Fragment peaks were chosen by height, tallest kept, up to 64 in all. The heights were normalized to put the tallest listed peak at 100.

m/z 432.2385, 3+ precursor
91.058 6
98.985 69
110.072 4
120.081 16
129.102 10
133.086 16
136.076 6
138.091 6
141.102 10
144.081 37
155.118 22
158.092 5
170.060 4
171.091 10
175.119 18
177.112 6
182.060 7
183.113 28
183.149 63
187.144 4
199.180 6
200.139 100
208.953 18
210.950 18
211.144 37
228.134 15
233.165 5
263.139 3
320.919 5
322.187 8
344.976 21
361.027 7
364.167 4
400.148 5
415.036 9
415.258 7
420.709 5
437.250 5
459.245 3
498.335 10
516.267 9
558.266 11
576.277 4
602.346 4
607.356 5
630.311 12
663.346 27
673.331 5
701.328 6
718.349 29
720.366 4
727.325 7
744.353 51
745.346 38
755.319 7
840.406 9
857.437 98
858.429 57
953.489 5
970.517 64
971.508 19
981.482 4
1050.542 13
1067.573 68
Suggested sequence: NLPLLNNH[Carbamidomethyl]FR
Match confidence: likely, 75%
Observed mass: 1293.694 Da
Fragment matches:
175.119 → y1
322.187 → y2
516.267 → y3
630.311 → y4
744.353 → y5
857.437 → y6
970.517 → y7
1067.573 → y8
228.134 → b2
158.092 → y1-17
727.325 → y5-17
364.167 → y5-17^2+
840.406 → y6-17
420.709 → y6-17^2+
953.489 → y7-17
1050.542 → y8-17
200.139 → a2
183.149 → internal-LP-28
211.144 → internal-LP
110.072 → imm(H)
120.081 → imm(F)

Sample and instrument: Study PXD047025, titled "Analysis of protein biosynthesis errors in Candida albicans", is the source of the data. This one is from Candida albicans. The digesting enzyme was trypsin. Mass spectrometer used: Q Exactive.